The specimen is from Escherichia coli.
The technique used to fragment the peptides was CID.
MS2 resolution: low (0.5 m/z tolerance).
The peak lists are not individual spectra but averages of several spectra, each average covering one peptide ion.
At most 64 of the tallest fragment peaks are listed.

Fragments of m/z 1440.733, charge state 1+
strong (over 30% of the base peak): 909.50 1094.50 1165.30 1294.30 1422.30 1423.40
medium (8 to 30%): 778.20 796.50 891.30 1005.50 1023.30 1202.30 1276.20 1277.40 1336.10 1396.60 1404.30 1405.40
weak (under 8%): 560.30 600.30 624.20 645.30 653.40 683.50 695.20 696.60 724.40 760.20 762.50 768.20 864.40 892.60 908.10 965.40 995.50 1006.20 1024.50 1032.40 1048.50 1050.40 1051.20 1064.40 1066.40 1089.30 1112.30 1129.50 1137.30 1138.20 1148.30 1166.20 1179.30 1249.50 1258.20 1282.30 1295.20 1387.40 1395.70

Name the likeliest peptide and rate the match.
THLTEDVINAAEK
Est. probability: 0.99
Close rivals: none in contention

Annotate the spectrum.
b12 = 1294.30, prec-H2O = 1422.30, b10 = 1094.50, b11 = 1165.30, b8 = 909.50, b9 = 1023.30, b12-H2O = 1276.20, b7-H2O = 778.20, y11 = 1202.30, b9-H2O = 1005.50, b8-H2O = 891.30, b12 isotope = 1295.20, b11 isotope = 1166.20

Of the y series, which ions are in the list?
y11.

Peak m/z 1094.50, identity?
The peak at m/z 1094.50 is assigned to b10, which represents the first 10 residues (THLTEDVINA), charge 1+.

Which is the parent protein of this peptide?
D-3-phosphoglycerate dehydrogenase (serA, P0A9T0), residues 63 to 75.

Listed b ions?
b8, b9, b10, b11 and b12.